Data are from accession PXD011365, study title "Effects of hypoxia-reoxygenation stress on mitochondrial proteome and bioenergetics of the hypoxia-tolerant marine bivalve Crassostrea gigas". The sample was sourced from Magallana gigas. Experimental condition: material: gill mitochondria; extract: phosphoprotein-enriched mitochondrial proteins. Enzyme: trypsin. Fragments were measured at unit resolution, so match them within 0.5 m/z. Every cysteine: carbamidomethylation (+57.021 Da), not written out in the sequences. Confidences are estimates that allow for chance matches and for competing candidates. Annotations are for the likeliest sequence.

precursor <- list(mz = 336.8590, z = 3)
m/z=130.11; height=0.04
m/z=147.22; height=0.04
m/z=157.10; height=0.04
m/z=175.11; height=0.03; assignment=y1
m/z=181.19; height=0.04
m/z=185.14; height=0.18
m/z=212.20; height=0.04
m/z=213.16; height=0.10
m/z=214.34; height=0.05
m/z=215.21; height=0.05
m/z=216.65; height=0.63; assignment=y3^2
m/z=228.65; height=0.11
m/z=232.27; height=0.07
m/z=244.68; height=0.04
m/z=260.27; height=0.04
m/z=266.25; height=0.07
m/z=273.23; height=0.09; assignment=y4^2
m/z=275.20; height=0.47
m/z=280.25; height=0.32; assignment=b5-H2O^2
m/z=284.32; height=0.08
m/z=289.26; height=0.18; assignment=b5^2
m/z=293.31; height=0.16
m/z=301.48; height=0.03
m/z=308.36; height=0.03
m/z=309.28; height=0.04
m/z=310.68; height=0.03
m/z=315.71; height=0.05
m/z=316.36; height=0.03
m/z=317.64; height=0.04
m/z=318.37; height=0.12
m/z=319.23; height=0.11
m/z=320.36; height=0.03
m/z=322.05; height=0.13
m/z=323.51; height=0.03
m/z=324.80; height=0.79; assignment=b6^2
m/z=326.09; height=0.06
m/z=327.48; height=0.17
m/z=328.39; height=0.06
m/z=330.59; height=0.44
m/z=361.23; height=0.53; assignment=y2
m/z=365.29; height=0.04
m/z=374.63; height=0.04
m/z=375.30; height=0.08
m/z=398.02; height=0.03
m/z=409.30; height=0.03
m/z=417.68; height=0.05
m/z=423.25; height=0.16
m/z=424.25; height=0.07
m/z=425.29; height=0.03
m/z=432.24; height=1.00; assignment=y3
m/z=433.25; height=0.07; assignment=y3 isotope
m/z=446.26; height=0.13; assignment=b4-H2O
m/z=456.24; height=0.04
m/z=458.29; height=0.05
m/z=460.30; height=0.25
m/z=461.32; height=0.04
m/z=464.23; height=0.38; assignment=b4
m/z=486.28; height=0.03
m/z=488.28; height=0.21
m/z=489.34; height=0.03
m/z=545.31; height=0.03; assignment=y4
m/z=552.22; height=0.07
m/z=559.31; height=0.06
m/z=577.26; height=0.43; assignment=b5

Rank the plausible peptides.
1) KYATIAWR: 0.98

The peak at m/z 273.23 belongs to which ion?
For m/z 273.23, the assignment is y4^2: the last 4 residues (IAWR), charge 2+.

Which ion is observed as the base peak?
m/z 432.24 is identified as y3, representing the last 3 residues (AWR), charge 1+.

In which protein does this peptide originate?
Uncharacterized protein (A0A8W8KNR0), residues 18 to 25.